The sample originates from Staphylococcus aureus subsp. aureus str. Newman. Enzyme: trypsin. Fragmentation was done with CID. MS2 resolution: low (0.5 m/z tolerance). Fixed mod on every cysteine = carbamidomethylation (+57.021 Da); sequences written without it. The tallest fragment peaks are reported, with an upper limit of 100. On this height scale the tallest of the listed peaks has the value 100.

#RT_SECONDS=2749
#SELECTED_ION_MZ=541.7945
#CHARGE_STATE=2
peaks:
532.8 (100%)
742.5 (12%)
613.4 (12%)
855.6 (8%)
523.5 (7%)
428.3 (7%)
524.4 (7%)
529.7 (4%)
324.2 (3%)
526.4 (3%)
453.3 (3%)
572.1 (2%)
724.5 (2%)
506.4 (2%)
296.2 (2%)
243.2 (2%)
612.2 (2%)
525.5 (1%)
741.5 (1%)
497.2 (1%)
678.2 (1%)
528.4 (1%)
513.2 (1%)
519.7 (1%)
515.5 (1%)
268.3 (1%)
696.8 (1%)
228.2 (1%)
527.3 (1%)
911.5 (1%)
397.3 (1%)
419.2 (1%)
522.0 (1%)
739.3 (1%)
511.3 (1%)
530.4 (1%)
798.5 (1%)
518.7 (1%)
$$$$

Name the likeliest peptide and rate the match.
QVIESEELK(+8.01) [0.99]

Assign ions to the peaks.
[(324.2, "b3-NH3"), (428.3, "y7++"), (453.3, "b4-NH3"), (526.4, "y4"), (527.3, "y4 isotope"), (532.8, "precursor-H2O++"), (613.4, "y5"), (724.5, "y6-H2O"), (742.5, "y6"), (855.6, "y7")]

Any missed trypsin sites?
No.

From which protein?
UDP-N-acetylmuramoylalanine--D-glutamate ligase (murD, A6QG83), residues 227 to 235.

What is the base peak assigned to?
The ion at m/z 532.8 is precursor-H2O++, corresponding to the whole peptide after loss of water.

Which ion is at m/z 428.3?
m/z 428.3 is assigned as y7++, that is, the last 7 residues (IESEELK), charge 2+.